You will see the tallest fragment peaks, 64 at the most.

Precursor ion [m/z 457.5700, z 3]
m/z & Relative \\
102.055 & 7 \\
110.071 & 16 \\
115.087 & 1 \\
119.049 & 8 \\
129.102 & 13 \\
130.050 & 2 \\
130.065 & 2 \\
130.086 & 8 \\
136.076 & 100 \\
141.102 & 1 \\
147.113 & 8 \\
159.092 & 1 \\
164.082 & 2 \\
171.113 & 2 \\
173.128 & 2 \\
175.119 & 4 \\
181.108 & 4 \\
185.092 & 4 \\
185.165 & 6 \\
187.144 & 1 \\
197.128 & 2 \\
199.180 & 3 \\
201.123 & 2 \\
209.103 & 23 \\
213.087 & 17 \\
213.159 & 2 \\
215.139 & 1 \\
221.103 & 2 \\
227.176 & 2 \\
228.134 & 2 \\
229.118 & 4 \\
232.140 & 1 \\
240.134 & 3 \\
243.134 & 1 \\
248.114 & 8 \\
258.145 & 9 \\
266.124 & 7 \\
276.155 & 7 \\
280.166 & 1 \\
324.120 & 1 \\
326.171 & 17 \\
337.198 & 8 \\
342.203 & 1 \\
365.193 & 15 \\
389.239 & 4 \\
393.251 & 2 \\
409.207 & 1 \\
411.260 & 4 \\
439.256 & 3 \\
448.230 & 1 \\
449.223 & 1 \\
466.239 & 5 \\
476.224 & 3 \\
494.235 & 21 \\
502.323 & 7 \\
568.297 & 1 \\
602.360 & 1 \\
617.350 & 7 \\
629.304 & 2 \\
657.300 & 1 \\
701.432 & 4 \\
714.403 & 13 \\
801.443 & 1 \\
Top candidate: HAGVEYPDLIEK (0.99)
PTMs: none
Chemical formula: C62H95N15O20
Monoisotopic mass: 1369.6878 Da
Error: +0.3 ppm
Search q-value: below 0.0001
Protein match: D-alanine--D-alanine ligase (ddl, A0A0B6ABZ2)
Protein positions: 330-341
Species: Priestia megaterium
Neutral mass: 1369.688 Da
Order taken from the database: H1-A2
Peak assignments: y1 147.113, y2 276.155, y3 389.239, y4 502.323, y5 617.350, y6 714.403, b2 209.103, b3 266.124, b4 365.193, b5 494.235, b6 657.300, y1-H2O 129.102, y1-NH3 130.086, y2-H2O 258.145, b3-H2O 248.114, b5-H2O 476.224, a2 181.108, a4 337.198, a5 466.239, a6 629.304, internal PD-CO 185.092, internal LI-CO 199.180, internal VE-CO 201.123, internal PD 213.087, internal IE-CO 215.139, internal LI 227.176, internal AGV 228.134, internal VE 229.118, internal IE 243.134, internal PDL 326.171, internal DLI 342.203, internal PDLI 439.256, internal PDLIE 568.297, E immonium 102.055, H immonium 110.071, Y immonium 136.076

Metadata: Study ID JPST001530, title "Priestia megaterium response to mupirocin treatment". The sample originates from Priestia megaterium NBRC 15308 = ATCC 14581. Sample details: strain: NBRC 15308 (ATCC 14581). Digestion was done with trypsin. Data were collected on Q Exactive.